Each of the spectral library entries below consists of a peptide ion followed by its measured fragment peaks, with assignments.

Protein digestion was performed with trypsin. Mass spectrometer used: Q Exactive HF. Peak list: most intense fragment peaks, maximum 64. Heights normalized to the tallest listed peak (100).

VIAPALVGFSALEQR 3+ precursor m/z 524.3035
#1 [120.081,100%] Imm-F
#2 [129.102,4%]
#3 [131.081,8%] internal SA-28
#4 [136.076,21%]
#5 [141.102,14%] internal AP-28
#6 [157.133,6%] internal IA-28
#7 [158.092,6%] y1-17
#8 [159.076,5%] internal SA
#9 [169.097,43%] internal AP
#10 [175.119,27%] y1
#11 [177.102,17%] internal GF-28
#12 [183.149,7%]
#13 [185.129,5%] internal IA
#14 [185.165,63%] a2
#15 [186.123,6%]
#16 [205.097,6%] internal GF
#17 [207.112,4%]
#18 [213.159,33%] b2
#19 [217.097,4%]
#20 [240.134,20%] internal APA
#21 [254.185,4%]
#22 [268.166,5%]
#23 [273.155,4%] y4^2+
#24 [274.118,6%]
#25 [282.181,39%] internal IAP
#26 [284.196,10%] b3
#27 [286.151,11%] y2-17
#28 [288.202,18%]
#29 [304.181,5%]
#30 [325.223,10%]
#31 [339.203,4%]
#32 [353.217,13%] internal IAPA
#33 [353.256,10%] a4
#34 [371.206,4%]
#35 [381.249,22%] b4
#36 [390.210,8%]
#37 [414.208,4%] y3-18
#38 [415.192,4%] y3-17
#39 [424.294,7%] a5
#40 [432.219,28%] y3
#41 [438.263,4%]
#42 [452.286,21%] b5
#43 [466.299,4%]
#44 [494.334,4%]
#45 [503.293,9%]
#46 [504.282,5%]
#47 [509.300,4%]
#48 [537.380,5%]
#49 [545.303,39%] y4
#50 [565.370,21%] b6
#51 [575.311,7%]
#52 [616.339,33%] y5
#53 [632.335,11%]
#54 [685.364,3%] y6-18
#55 [703.371,57%] y6
#56 [721.461,5%] b8
#57 [743.373,5%]
#58 [760.396,4%]
#59 [850.440,14%] y7
#60 [889.448,6%] y8-18
#61 [907.461,55%] y8
#62 [1006.529,16%] y9
#63 [1119.625,5%]
#64 [1190.650,4%] y11
Confidence: secure, 99%

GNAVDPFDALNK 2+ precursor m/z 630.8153
#1 [87.056,18%] Imm-N
#2 [87.100,10%]
#3 [101.071,16%]
#4 [102.055,39%]
#5 [104.053,29%]
#6 [110.072,27%]
#7 [120.081,73%] Imm-F
#8 [127.051,12%]
#9 [129.102,50%] y1-18
#10 [130.086,24%] y1-17
#11 [136.076,67%]
#12 [143.118,31%]
#13 [147.113,45%] y1
#14 [155.045,13%] b2-17
#15 [155.118,100%]
#16 [157.133,10%]
#17 [158.092,14%]
#18 [159.092,17%]
#19 [171.113,20%]
#20 [172.072,90%] b2
#21 [173.128,58%]
#22 [175.119,55%]
#23 [183.113,14%]
#24 [185.092,10%]
#25 [185.128,13%]
#26 [185.165,13%]
#27 [187.107,23%]
#28 [187.144,11%]
#29 [197.129,12%]
#30 [198.087,10%]
#31 [200.139,21%]
#32 [201.123,50%]
#33 [203.121,94%]
#34 [213.087,18%]
#35 [215.136,18%]
#36 [219.080,12%]
#37 [226.081,13%] b3-17
#38 [228.134,16%]
#39 [229.118,22%]
#40 [231.118,35%]
#41 [233.165,27%]
#42 [243.109,75%] b3
#43 [258.144,11%]
#44 [261.157,20%] y2
#45 [288.202,18%]
#46 [297.156,34%]
#47 [300.135,25%]
#48 [318.148,20%]
#49 [333.190,10%]
#50 [360.157,17%] internal DPF
#51 [431.191,18%] internal PFDA
#52 [445.278,12%] y4
#53 [452.224,28%]
#54 [546.219,12%]
#55 [565.310,26%]
#56 [643.387,21%]
#57 [659.301,12%]
#58 [664.380,22%]
#59 [763.450,14%]
#60 [804.425,44%] y7
#61 [829.452,92%]
#62 [919.453,19%] y8
#63 [942.539,16%]
#64 [1029.572,63%]
Confidence: secure, 99%

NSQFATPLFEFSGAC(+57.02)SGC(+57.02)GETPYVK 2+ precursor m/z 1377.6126
#1 [202.082,16%] b2
#2 [211.144,19%] internal PL
#3 [216.098,20%] internal SQ
#4 [219.111,11%] internal FA
#5 [233.127,10%] internal PY-28
#6 [246.182,20%] y2
#7 [248.137,8%] internal QF-28
#8 [261.122,22%] internal PY
#9 [276.134,16%] internal QF
#10 [277.118,6%] internal FE
#11 [302.147,10%] a3
#12 [312.130,27%] b3-18
#13 [313.114,16%] b3-17
#14 [320.160,10%] internal FAT
#15 [330.140,80%] b3
#16 [347.168,11%] internal QFA
#17 [358.210,23%] internal PLF
#18 [360.190,14%] internal PYV
#19 [363.164,12%] internal SQF
#20 [409.240,10%] y3
#21 [431.193,10%]
#22 [432.187,10%]
#23 [459.259,5%] internal TPLF
#24 [460.182,10%] b4-17
#25 [477.208,35%] b4
#26 [487.254,26%] internal PLFE
#27 [503.224,10%]
#28 [506.297,100%] y4
#29 [531.222,16%] b5-17
#30 [543.359,13%]
#31 [548.242,11%] b5
#32 [597.227,6%]
#33 [607.346,33%] y5
#34 [614.254,14%]
#35 [631.281,18%] b6-18
#36 [632.267,19%] b6-17
#37 [634.322,9%] internal PLFEF
#38 [649.290,16%] b6
#39 [721.352,10%] internal PLFEFS
#40 [793.407,19%] y7
#41 [953.434,12%] y8
#42 [1010.460,23%] y9
#43 [1021.562,30%]
#44 [1097.492,26%] y10
#45 [1257.518,25%] y11
#46 [1328.556,12%] y12
#47 [1333.727,9%]
#48 [1385.579,26%] y13
#49 [1386.556,21%]
#50 [1472.601,40%] y14
#51 [1600.614,12%]
#52 [1601.644,9%] y15-18
#53 [1619.694,31%] y15
#54 [1620.666,23%]
#55 [1730.695,9%] y16-18
#56 [1748.719,21%] y16
#57 [1749.746,17%]
#58 [1895.820,18%]
#59 [1896.790,22%]
#60 [2088.893,13%] y19-17
#61 [2105.901,60%] y19
#62 [2206.969,10%] y20
#63 [2207.934,13%]
#64 [2208.995,8%]
Confidence: secure, 99%

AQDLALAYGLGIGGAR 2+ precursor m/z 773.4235
#1 [120.081,33%]
#2 [129.102,22%]
#3 [130.086,9%]
#4 [136.076,79%] Imm-Y
#5 [147.113,18%]
#6 [157.097,25%]
#7 [157.133,14%] internal LA-28
#8 [169.097,8%]
#9 [169.133,12%]
#10 [175.119,29%] y1
#11 [183.076,20%] b2-17
#12 [183.113,17%]
#13 [185.128,18%] internal LA
#14 [185.164,9%]
#15 [197.128,12%]
#16 [200.103,40%] b2
#17 [201.123,16%] internal DL-28
#18 [205.063,9%]
#19 [226.118,14%]
#20 [228.134,54%] internal GLG
#21 [229.117,20%] internal DL
#22 [244.092,24%] internal QD
#23 [283.144,10%]
#24 [293.112,10%]
#25 [294.181,20%]
#26 [298.103,16%] b3-17
#27 [300.155,37%] internal DLA
#28 [313.222,10%]
#29 [315.129,79%] b3
#30 [340.149,9%]
#31 [343.167,9%]
#32 [346.177,8%]
#33 [357.176,10%] internal QDL
#34 [360.198,18%] y4
#35 [371.193,14%]
#36 [383.192,10%]
#37 [386.164,12%]
#38 [400.218,8%] a4
#39 [405.215,9%] internal LAYG
#40 [410.246,11%]
#41 [411.187,19%] b4-17
#42 [413.241,10%] internal DLAL
#43 [428.214,13%] b4
#44 [438.239,9%]
#45 [454.228,11%]
#46 [499.251,11%] b5
#47 [504.208,17%]
#48 [513.277,9%] y6-17
#49 [530.303,26%] y6
#50 [586.286,14%]
#51 [617.293,8%]
#52 [643.389,11%] y7
#53 [700.409,59%] y8
#54 [763.397,24%]
#55 [806.369,11%]
#56 [863.471,94%] y9
#57 [877.406,14%]
#58 [934.508,100%] y10
#59 [978.455,21%]
#60 [1047.593,86%] y11
#61 [1118.629,59%] y12
#62 [1205.574,9%]
#63 [1231.710,15%] y13
#64 [1346.741,27%] y14
Confidence: secure, 99%